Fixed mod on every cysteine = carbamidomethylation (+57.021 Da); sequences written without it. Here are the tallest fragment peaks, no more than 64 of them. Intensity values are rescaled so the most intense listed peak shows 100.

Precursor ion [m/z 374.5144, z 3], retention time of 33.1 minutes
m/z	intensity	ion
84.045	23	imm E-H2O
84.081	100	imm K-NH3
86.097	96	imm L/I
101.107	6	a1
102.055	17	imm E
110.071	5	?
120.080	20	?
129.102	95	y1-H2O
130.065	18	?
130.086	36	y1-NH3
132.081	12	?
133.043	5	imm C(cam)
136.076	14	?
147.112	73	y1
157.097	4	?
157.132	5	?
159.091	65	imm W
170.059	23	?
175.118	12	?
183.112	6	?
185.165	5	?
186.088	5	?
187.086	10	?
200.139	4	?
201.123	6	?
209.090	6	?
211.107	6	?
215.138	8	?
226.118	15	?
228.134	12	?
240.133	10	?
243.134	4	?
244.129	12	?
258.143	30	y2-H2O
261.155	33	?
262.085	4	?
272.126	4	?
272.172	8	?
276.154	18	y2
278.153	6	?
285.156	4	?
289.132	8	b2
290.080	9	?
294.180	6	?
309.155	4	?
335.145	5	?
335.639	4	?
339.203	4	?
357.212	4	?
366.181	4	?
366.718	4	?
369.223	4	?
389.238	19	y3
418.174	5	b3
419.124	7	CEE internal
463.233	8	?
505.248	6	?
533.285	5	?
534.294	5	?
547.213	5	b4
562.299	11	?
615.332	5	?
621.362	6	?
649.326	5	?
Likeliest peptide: KCEEWIEK (99%)
Monoisotopic mass: 1120.5223 Da | Error: -0.8 ppm | Share of listed intensity explained: 61% | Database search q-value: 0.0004 | Taxon: Mytilus edulis | Measured neutral mass: 1120.521 Da | Order taken from the database: K1-C2

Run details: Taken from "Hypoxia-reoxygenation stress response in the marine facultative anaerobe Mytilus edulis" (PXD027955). Taxon: Mytilus edulis. Experimental condition: material: digestive gland mitochondria; extract: phosphoprotein enrichment; treatment: normoxic control. Protease used: trypsin. Source instrument: Q Exactive.